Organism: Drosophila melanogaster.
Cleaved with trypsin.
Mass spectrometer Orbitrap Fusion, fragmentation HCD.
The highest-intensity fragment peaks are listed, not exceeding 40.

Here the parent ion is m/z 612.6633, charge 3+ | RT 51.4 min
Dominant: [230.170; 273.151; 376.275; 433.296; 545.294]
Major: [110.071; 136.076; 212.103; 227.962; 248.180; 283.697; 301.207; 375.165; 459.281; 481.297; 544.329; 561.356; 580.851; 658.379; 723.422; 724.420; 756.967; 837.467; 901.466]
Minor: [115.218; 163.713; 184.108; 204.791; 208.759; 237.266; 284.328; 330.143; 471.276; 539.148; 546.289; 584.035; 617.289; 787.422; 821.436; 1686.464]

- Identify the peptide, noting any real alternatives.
  [+229.1629]-APM[+15.9949]IENPNYQGK[+229.1629]
Confidence: confident, 99%
Other contenders: none in contention

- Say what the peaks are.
  y1 = 376.275, y2 = 433.296, y3 = 561.356, y4 = 724.420, b1 = 301.207, b3 = 545.294, b4 = 658.379, b5 = 787.422, b6 = 901.466, y3-NH3 = 544.329, y5-NH3 = 821.436, b3-CH4SO = 481.297, b5-CH4SO = 723.422, b6-CH4SO = 837.467, internal NP-CO = 184.108, internal NP = 212.103, internal PNY = 375.165, imm. Y = 136.076, tag ion = 230.170

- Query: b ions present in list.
  b1, b3, b4, b5 and b6.

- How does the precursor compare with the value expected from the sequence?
  The calculated m/z equals 612.6624; accordingly, the error equals +1.5 ppm.